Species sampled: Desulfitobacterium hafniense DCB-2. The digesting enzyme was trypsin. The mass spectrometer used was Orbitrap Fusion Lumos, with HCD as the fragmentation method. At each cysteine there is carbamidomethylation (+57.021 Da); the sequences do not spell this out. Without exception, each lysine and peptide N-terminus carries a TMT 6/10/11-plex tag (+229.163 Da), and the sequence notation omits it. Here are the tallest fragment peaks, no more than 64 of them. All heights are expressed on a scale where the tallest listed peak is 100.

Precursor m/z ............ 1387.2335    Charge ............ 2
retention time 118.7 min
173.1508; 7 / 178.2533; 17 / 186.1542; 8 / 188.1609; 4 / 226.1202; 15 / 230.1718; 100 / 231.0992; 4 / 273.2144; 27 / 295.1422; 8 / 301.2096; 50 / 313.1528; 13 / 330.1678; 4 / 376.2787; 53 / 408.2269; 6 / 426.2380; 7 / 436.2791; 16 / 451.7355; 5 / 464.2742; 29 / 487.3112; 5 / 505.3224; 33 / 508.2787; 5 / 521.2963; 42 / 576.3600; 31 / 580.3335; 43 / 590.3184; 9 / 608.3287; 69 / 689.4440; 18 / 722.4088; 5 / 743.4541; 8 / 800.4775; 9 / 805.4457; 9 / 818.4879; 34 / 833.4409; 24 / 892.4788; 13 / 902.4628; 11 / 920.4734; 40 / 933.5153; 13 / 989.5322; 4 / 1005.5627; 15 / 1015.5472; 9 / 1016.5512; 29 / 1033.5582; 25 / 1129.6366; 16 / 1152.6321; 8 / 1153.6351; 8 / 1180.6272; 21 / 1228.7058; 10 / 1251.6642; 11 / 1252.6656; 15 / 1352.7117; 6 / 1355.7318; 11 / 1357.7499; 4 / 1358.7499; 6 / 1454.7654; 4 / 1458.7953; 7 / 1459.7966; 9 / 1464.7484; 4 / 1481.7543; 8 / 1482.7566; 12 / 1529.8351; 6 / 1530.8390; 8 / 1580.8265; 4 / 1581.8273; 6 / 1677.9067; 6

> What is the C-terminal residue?
K = lysine.

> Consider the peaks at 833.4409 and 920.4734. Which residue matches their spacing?
The gap is 87.0325, which matches serine (S), residue mass 87.0320.

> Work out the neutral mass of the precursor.
2772.452 Da, the result of (m/z minus 1.00728) times 2.

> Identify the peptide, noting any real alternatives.
AYGSPQSLFATEVLM(+15.99)DELAEK [99%]

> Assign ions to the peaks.
226.1202 int PQ
230.1718 intact tag
231.0992 int TE
273.2144 a1
295.1422 int SPQ-18
301.2096 b1
313.1528 int SPQ
330.1678 int TEV
376.2787 y1
426.2380 int PQSL
436.2791 a2
464.2742 b2
487.3112 y2-18
505.3224 y2
521.2963 b3
576.3600 y3
580.3335 a4
590.3184 b4-18
608.3287 b4
689.4440 y4
800.4775 y5-18
805.4457 a6
818.4879 y5
833.4409 b6
892.4788 a7
902.4628 b7-18
920.4734 b7
933.5153 y6
1005.5627 a8
1015.5472 b8-18
1016.5512 y7-64
1033.5582 b8
1129.6366 y8-64
1152.6321 a9
1153.6351 a9 iso1
1180.6272 b9
1228.7058 y9-64
1251.6642 b10
1252.6656 b10 iso1
1352.7117 b11
1357.7499 y10-64
1358.7499 y10-64 iso1
1458.7953 y11-64
1459.7966 y11-64 iso1
1481.7543 b12
1482.7566 b12 iso1
1529.8351 y12-64
1530.8390 y12-64 iso1
1580.8265 b13
1581.8273 b13 iso1